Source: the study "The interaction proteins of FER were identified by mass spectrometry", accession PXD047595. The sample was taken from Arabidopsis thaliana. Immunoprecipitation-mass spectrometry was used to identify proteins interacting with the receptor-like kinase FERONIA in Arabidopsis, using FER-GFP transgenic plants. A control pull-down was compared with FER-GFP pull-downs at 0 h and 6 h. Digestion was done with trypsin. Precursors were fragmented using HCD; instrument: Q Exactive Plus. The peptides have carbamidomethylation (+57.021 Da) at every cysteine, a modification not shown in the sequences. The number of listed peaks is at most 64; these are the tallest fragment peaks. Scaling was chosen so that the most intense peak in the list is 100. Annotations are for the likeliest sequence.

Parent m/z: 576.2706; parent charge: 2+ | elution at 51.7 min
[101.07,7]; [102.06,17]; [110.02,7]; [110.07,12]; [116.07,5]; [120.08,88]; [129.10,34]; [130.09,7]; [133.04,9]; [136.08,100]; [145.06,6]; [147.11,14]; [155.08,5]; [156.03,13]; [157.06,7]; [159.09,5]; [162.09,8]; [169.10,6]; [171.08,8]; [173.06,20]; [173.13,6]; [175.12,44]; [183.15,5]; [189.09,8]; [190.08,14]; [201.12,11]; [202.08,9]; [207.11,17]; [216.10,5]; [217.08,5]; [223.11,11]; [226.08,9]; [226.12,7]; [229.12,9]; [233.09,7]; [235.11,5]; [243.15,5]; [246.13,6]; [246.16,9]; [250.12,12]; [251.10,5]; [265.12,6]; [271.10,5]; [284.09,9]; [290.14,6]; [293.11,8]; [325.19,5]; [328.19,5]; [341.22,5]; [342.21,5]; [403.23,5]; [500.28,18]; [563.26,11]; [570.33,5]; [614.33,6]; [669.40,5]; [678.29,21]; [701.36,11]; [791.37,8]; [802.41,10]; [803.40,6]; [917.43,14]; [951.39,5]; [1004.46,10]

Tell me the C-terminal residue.
Arginine (R).

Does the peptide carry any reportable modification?
No, none to report.

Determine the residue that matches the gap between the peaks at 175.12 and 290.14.
Gap 115.02: aspartate (D), residue mass 115.03.

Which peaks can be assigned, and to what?
F immonium 120.08, y1 175.12, a2 207.11, b2 235.11, y2 290.14, int NPI 325.19, y3 403.23, y4 500.28, y5 614.33, y6 701.36, y7 802.41, y8 917.43, y9 1004.46

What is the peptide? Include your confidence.
1) FSDTSNPIDR (firm, 99%)

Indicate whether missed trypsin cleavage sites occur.
No missed sites.

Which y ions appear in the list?
y1, y2, y3, y4, y5, y6, y7, y8 and y9.

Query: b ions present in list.
b2.

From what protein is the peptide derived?
Nucleobase-ascorbate transporter 6 (NAT6, Q27GI3), residues 120 to 129 (other genes whose proteins hold it: 2).